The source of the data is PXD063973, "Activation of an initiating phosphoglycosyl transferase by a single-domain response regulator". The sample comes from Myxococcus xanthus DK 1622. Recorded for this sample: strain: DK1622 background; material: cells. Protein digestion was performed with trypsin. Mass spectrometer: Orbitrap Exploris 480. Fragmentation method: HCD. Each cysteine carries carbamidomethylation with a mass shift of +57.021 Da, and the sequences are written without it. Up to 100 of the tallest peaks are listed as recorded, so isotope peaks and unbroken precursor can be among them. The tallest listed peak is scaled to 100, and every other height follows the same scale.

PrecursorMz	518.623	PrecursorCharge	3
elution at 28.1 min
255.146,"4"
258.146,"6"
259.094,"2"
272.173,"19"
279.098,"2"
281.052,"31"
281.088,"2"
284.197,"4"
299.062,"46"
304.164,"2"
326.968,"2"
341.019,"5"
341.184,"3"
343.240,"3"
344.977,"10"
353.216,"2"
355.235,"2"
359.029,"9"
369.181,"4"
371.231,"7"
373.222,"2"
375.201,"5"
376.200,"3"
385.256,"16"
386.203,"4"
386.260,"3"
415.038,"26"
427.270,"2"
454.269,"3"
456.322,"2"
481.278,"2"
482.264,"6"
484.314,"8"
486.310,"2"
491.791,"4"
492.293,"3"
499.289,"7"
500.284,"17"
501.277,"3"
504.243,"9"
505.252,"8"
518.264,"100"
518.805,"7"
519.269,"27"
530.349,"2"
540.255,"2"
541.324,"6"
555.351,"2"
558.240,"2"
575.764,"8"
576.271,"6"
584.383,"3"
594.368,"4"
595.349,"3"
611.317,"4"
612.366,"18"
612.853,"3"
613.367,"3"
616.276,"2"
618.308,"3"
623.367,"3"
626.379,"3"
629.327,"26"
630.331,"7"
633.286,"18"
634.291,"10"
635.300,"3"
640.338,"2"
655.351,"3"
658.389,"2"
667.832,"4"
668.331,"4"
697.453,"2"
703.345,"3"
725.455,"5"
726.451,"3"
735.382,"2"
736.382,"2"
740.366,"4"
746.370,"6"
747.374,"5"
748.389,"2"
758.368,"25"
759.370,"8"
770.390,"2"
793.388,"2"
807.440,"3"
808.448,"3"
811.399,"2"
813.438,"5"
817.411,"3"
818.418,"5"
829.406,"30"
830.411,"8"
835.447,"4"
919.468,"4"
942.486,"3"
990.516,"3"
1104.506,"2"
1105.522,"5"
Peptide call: LLQSGLIAEEDLPR 99%
Formula: C68H116N18O23
Calculated mass: 1552.8461 Da
Bonds covered: 9 of 13
Precursor neutral mass: 1552.847 Da
Residues the ladder does not order: L1-Q3, S4-G5, P13-R14
Fragment matches: y2-NH3 255.146 | int. SGL 258.146 | y2 272.173 | int. GLI 284.197 | b3 355.235 | int. SGLI 371.231 | y3 385.256 | int. LQSG 386.203 | y3 13C 386.260 | b5-H2O 481.278 | b5-NH3 482.264 | b5 499.289 | y4 500.284 | b6-H2O 594.368 | b6-NH3 595.349 | y5-H2O 611.317 | b6 612.366 | b6 13C 613.367 | y5 629.327 | y5 13C 630.331 | b7 725.455 | y6 758.368 | y6 13C 759.370 | y7-H2O 811.399 | y7 829.406 | y7 13C 830.411 | y8 942.486